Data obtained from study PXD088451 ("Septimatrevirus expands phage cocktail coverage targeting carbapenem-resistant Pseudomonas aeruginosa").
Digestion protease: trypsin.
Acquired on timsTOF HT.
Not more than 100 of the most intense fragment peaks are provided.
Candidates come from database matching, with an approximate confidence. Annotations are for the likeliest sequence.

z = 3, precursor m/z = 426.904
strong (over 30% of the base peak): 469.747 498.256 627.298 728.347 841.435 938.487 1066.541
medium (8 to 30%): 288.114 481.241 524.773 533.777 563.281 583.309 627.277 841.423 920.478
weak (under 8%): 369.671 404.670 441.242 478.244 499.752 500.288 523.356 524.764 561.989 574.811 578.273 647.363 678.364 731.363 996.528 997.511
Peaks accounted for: 498.256 = y3 | 627.298 = y4 | 728.347 = y5 | 841.435 = y6 | 938.487 = y7 | 469.747 = y7^2+ | 1066.541 = y9 | 533.777 = y9^2+ | 583.309 = y10^2+ | 920.478 = y7-H2O | 524.773 = y9-H2O^2+ | 481.241 = int. LTEH
Peptide candidates:
#1 LVAGPLTEHWR	high, 99%
Intensity explained: 80%
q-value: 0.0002
Order not shown by the fragments: A3-G4, H9-R11